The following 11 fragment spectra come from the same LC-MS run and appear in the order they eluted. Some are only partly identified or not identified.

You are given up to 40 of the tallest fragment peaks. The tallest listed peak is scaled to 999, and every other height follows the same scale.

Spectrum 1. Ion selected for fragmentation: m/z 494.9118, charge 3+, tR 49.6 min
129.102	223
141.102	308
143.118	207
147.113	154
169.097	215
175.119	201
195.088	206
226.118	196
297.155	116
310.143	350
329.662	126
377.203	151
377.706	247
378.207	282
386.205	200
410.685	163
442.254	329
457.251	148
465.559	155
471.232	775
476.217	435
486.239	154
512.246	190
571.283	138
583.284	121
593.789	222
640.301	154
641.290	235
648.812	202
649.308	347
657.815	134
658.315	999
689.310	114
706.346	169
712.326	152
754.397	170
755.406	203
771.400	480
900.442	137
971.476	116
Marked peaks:
y1-H2O: 129.10
a2: 141.10
y1: 147.11
b2: 169.10
PQ internal: 226.12
b3: 297.16
y5²⁺: 329.66
y6²⁺: 386.21
y12³⁺: 471.23
y8²⁺: 486.24
b5: 512.25
y4: 571.28
b6: 583.28
y10²⁺: 593.79
y5-H2O: 640.30
y5-NH3: 641.29
y11-H2O²⁺: 648.81
y11-NH3²⁺: 649.31
y11²⁺: 657.82
y5: 658.32
y12²⁺: 706.35
b7: 712.33
y6: 771.40
y7: 900.44
y8: 971.48
Sequences that fit:
#1 APQSQAEISEH[Carbamidomethyl]TK (60%)
#2 APQSQAEISE[Carbamidomethyl]HTK (15%)
Positional isomers that this scan does not fully resolve.

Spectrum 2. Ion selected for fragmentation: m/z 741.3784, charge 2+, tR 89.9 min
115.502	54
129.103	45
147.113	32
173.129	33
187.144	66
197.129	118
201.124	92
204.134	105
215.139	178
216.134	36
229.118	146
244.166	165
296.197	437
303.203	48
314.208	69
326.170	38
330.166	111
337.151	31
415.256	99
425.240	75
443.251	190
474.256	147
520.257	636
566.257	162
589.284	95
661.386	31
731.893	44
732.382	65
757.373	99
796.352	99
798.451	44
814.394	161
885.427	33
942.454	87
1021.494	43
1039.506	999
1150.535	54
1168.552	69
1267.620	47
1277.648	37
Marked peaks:
y1-H2O: 129.10
y1: 147.11
TV-CO internal: 173.13
a2: 187.14
b2-H2O: 197.13
TV internal: 201.12
b2: 215.14
VE internal: 229.12
y2: 244.17
b3-H2O: 296.20
b3: 314.21
VEP internal: 326.17
TVE internal: 330.17
a4: 415.26
b4-H2O: 425.24
b4: 443.25
y4: 474.26
y11²⁺: 520.26
y5: 589.28
y7: 757.37
y8: 814.39
y9: 885.43
y10: 942.45
y11-H2O: 1021.49
y11: 1039.51
y12-H2O: 1150.54
y12: 1168.55
y13: 1267.62
Sequences that fit:
#1 LTVEPGAGPAN[Deamidated]TEPK (99%)
Modifications: deamidation on N11
Calculated mass: 1480.7409 Da

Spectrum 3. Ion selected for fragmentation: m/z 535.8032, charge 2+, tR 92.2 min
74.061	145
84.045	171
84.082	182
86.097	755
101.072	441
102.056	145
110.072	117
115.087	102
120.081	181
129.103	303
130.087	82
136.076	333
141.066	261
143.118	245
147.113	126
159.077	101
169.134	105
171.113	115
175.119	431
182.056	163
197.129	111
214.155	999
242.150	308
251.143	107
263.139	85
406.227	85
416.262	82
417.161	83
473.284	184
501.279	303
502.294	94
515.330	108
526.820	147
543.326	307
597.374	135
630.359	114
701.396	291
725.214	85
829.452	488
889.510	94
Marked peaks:
imm Q-NH3: 84.05
imm L/I: 86.10
a1: 101.07
VA-CO internal: 143.12
VA internal: 171.11
y1: 175.12
a2: 214.16
b2: 242.15
y8-H2O²⁺: 406.23
y4: 416.26
y5: 515.33
y6: 630.36
y7: 701.40
y8: 829.45
Sequences that fit:
#1 [Carbamidomethyl]-ALQADVAAVR (65%)

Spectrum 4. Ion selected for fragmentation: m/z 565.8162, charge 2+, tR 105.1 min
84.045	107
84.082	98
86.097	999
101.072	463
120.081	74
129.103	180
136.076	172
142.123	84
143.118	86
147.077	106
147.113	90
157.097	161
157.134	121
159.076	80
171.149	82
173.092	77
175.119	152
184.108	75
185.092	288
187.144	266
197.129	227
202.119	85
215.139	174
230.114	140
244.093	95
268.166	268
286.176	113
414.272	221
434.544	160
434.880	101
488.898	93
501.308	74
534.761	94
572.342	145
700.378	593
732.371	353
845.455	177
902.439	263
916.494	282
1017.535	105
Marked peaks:
imm K-NH3: 84.08
imm L/I: 86.10
y1-H2O: 129.10
y1: 147.11
SP-CO internal: 157.10
AS internal: 159.08
TA internal: 173.09
SP internal: 185.09
a2: 187.14
b2-H2O: 197.13
b2: 215.14
b3-H2O: 268.17
b3: 286.18
y4: 414.27
y5: 501.31
y6: 572.34
y7: 732.37
y8: 845.46
y9: 916.49
y10: 1017.54
Sequences that fit:
#1 ITALC[Carbamidomethyl]ASPGLK (99%)
Modifications: carbamidomethylation on C5
Calculated mass: 1129.6165 Da
Cleavage: one end was not made by the enzyme

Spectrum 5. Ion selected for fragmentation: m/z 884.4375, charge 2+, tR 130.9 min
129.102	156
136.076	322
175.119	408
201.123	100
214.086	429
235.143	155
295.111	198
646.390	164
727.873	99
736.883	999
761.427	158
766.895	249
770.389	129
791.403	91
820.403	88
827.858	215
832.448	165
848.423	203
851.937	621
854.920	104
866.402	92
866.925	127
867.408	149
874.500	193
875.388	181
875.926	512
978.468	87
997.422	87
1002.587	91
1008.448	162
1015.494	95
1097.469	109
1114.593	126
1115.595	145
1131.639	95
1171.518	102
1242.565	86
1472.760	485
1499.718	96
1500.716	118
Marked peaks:
y1: 175.12
b2: 295.11
y6: 646.39
y13-H2O²⁺: 727.87
y13²⁺: 736.88
precursor-CH4SO²⁺: 851.94
y8: 874.50
y9: 1002.59
y10: 1131.64
y13: 1472.76
Sequences that fit:
#1 FM[Oxidation]PDEEKLDSGLITR picked at isotope +1 (99%)
Modifications: oxidation on M2
Calculated mass: 1765.8557 Da

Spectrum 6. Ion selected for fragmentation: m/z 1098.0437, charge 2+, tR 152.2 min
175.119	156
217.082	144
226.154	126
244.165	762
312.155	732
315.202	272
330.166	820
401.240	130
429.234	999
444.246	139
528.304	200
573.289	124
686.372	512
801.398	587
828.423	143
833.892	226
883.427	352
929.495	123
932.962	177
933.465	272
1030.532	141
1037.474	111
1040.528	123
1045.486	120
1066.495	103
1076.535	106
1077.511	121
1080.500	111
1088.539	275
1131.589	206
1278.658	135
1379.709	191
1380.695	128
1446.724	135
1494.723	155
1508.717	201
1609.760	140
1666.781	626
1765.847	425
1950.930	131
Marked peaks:
b2: 217.08
y2-H2O: 226.15
y2: 244.17
b3-H2O: 312.16
y3: 315.20
b3: 330.17
a4: 401.24
b4: 429.23
y4: 444.25
b5: 528.30
y5: 573.29
y6: 686.37
y7: 801.40
y15²⁺: 833.89
y16²⁺: 883.43
y8: 929.50
y17²⁺: 932.96
y17²⁺+i: 933.47
y9: 1030.53
b10-H2O: 1045.49
precursor-H2O²⁺: 1088.54
y10: 1131.59
y11: 1278.66
y12: 1379.71
y13: 1494.72
b14: 1508.72
y14: 1609.76
y15: 1666.78
y16: 1765.85
b18: 1950.93
Sequences that fit:
#1 DTLVVGDDTFTTKN[Deamidated]LEEAPK picked at isotope +1 (90%)
Modifications: deamidation on N14
Calculated mass: 2193.0689 Da

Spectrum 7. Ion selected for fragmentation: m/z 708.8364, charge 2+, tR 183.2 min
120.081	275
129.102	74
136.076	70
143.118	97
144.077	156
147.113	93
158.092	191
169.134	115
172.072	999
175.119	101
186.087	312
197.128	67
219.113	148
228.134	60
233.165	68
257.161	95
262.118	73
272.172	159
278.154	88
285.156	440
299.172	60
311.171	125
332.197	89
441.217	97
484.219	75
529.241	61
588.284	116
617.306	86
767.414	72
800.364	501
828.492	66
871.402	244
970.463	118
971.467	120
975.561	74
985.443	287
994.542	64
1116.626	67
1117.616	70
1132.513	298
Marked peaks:
imm F: 120.08
y1-H2O: 129.10
imm Y: 136.08
a2: 144.08
y1: 147.11
NA-CO internal: 158.09
b2: 172.07
NA internal: 186.09
a3: 257.16
FN internal: 262.12
y2: 278.15
b3: 285.16
y3: 441.22
y8-H2O²⁺: 484.22
b5-NH3: 529.24
y4: 588.28
b6: 617.31
y6: 800.36
y7: 871.40
y8: 985.44
y9: 1132.51
Sequences that fit:
#1 [Carbamidomethyl]-GGLFNAPDFYMK (70%)

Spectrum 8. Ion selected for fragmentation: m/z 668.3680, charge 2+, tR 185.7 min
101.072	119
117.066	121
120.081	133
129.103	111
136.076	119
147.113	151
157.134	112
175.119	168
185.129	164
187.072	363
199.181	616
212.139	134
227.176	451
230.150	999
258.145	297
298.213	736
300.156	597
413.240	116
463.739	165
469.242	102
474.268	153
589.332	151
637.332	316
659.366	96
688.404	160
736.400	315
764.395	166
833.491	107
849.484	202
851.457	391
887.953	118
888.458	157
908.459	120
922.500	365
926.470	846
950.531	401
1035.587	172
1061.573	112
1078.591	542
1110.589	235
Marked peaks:
imm Q: 101.07
a1: 117.07
imm Y: 136.08
y1: 175.12
a2: 230.15
b2: 258.15
GLE internal: 300.16
b4-H2O: 469.24
y4: 474.27
y5: 637.33
precursor-H2O²⁺: 659.37
y6: 736.40
y7: 849.48
y8: 950.53
y9-NH3: 1061.57
y9: 1078.59
Sequences that fit:
#1 [Carbamidomethyl]-SLQTLVYGLER (50%)

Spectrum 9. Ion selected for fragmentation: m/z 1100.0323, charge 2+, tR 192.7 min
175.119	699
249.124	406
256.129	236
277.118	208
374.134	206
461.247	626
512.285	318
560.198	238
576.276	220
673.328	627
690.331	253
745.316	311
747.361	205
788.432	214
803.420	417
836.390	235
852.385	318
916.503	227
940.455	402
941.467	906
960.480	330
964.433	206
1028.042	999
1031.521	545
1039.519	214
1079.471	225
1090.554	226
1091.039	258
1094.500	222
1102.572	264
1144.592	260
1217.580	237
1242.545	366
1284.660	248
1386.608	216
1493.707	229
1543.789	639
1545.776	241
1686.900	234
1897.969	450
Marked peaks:
y1: 175.12
b7: 836.39
Sequences that fit:
#1 IAMDLYEASTDNLATDLGQR picked at isotope +2 (30%)
#2 APSSSSNRFSDSLRETWNR picked at isotope +2 (20%)
The evidence is split between these peptides.

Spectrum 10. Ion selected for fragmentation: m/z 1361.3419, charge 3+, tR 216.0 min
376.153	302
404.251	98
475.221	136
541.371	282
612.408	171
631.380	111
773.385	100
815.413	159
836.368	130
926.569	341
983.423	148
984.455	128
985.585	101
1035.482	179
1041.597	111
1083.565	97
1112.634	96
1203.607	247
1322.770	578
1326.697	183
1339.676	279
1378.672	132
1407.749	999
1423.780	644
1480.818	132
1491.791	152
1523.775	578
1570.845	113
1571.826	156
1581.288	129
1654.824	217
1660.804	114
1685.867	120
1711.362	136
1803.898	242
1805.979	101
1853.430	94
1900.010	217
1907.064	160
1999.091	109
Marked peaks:
b3: 376.15
b4: 475.22
b7: 773.39
b9: 1035.48
y9-NH3: 1083.57
y11: 1326.70
precursor-CH4SO³⁺: 1339.68
y26²⁺: 1523.78
y27²⁺: 1581.29
y28²⁺: 1654.82
y29²⁺: 1711.36
y31²⁺: 1803.90
y32²⁺: 1853.43
Sequences that fit:
#1 M[Oxidation]EVVGQLFDPTLHEAVLREESTEQPEDVVIEELQR picked at isotope +1 (60%)

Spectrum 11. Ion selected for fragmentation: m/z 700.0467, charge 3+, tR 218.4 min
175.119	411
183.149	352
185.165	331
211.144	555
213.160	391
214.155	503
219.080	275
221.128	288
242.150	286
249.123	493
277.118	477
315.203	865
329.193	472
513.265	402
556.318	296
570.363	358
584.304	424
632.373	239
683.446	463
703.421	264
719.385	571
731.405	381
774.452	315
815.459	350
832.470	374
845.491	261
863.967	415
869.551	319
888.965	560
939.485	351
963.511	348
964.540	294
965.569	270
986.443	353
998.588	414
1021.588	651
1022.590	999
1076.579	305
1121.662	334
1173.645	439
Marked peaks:
y3: 315.20
y6: 570.36
y7: 683.45
y9: 869.55
b10: 986.44
y10: 998.59
Sequences that fit:
#1 GHPAPADGPWLESVLAALPAK picked at isotope +1 (90%)
Modifications: none
Calculated mass: 2096.1055 Da

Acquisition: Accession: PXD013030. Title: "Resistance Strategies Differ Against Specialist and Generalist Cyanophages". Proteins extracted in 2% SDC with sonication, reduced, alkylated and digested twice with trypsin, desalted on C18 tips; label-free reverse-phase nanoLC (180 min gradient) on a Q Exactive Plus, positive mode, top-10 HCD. Recorded for this sample: organism: Synechococcus; treatment: cyanophage infection. Digested with trypsin. Which fragmentation method? HCD.